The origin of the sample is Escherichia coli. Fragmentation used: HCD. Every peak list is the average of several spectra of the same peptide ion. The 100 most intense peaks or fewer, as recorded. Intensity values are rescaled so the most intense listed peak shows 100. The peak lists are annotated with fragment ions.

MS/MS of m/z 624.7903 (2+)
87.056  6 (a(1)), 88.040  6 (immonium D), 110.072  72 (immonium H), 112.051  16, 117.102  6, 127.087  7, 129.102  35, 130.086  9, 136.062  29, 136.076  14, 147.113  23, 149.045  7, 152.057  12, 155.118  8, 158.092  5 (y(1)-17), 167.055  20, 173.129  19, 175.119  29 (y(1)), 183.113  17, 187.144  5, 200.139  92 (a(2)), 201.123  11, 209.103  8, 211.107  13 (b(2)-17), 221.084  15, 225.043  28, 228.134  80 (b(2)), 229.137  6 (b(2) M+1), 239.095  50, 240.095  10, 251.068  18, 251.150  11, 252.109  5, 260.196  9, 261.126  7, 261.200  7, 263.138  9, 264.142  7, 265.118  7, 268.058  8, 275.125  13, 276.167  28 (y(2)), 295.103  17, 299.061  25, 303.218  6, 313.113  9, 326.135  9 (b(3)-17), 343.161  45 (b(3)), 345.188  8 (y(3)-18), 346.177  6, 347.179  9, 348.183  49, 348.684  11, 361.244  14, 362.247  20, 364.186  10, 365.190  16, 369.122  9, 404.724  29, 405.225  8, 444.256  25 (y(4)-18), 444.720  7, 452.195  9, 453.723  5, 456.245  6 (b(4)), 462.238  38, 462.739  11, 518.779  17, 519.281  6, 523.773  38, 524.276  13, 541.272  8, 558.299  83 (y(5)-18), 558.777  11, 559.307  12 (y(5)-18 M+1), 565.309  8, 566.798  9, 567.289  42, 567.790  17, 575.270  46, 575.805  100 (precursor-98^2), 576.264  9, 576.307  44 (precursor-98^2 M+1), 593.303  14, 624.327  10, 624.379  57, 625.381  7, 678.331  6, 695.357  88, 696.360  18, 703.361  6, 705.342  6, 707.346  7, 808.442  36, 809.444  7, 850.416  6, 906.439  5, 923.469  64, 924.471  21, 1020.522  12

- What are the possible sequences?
  #1 NLDLH(ph)NVSTR 99%